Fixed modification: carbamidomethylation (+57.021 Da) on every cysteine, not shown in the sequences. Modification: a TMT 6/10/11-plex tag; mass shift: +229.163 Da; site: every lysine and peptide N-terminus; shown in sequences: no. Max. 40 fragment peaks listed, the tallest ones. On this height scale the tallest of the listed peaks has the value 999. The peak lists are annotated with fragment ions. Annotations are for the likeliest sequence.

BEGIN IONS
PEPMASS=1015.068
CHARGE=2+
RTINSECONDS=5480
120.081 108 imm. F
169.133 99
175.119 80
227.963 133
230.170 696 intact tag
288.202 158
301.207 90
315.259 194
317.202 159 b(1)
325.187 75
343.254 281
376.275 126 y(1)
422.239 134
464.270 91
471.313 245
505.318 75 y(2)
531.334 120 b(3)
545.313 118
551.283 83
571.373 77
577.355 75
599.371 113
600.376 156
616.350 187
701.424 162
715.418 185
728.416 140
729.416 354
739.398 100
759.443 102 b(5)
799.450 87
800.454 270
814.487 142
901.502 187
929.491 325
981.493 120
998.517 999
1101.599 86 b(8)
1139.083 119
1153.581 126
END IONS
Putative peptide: SLTIDNLDFLYEK (0.90)
Elemental formula: C88[13C]8H151N17[15N]2O28; Calculated monoisotopic mass: 2028.1185 Da; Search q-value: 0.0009; Precursor neutral mass: 2028.121 Da; Order not fixed by the main ion series: L2-T3, I4-D5, N6-D8, F9-Y11

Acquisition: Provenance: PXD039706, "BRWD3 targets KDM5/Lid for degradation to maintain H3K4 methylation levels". The sample originates from Drosophila melanogaster. Sample details: material: embryos; time: 18-24 h after egg laying; extract: anti-HA immunoprecipitation; mixed conditions: BRWD3-HA IP and Oregon-R control IP, 3 replicates each. Proteins were cut into peptides with trypsin. Fragment spectra were generated by HCD and measured on Orbitrap Fusion.